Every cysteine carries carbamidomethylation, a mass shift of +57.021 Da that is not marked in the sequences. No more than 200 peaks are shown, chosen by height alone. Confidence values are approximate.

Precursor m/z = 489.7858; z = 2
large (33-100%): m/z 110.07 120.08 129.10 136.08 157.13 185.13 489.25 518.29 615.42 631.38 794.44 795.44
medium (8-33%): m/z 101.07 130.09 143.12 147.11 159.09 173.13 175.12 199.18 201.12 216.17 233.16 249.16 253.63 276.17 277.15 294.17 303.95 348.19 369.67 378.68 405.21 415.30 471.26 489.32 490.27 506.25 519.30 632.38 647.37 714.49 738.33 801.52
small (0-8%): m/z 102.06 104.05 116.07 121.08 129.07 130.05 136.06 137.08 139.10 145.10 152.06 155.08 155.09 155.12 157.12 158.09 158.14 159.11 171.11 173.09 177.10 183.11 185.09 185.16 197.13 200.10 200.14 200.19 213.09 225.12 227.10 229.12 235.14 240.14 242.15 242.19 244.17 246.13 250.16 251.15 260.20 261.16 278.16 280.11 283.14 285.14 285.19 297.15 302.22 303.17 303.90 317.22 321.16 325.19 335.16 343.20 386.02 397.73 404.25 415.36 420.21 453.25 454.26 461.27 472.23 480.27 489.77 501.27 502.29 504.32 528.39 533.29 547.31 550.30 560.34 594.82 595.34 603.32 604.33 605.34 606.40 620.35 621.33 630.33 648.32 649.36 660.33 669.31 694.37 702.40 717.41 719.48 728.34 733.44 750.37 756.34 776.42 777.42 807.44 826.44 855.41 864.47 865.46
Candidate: ALYLLETR (prob. 99%)
Share of listed intensity explained: 42%
Cleavages seen: 6 of 7
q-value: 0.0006
Source protein: Golgin subfamily A member 1 (Golga1, Q9CW79)
Protein positions: 348-355
Species: Mus musculus
Neutral mass: 977.557 Da
Residues the ladder does not order: A1-L2
Peak assignments: 175.12 [y1]; 276.17 [y2]; 405.21 [y3]; 518.29 [y4]; 631.38 [y5]; 794.44 [y6]; 397.73 [y6^2]; 185.13 [b2]; 348.19 [b3]; 461.27 [b4]; 158.09 [y1-NH3]; 501.27 [y4-NH3]; 776.42 [y6-H2O]; 157.13 [a2]; 249.16 [LY-CO internal]; 277.15 [LY internal]; 102.06 [imm. E]; 136.08 [imm. Y]; 137.08 [imm. Y M+1]; 158.14 [a2 M+1]; 250.16 [LY-CO internal M+1]; 278.16 [LY internal M+1]; 519.30 [y4 M+1]; 632.38 [y5 M+1]; 795.44 [y6 M+1]

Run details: The sample material stems from Mus musculus. The sample: genotype: wild type; health: healthy. Enzyme used for proteolysis: trypsin. The measurements used Q Exactive HF-X as the mass spectrometer and HCD for fragmentation.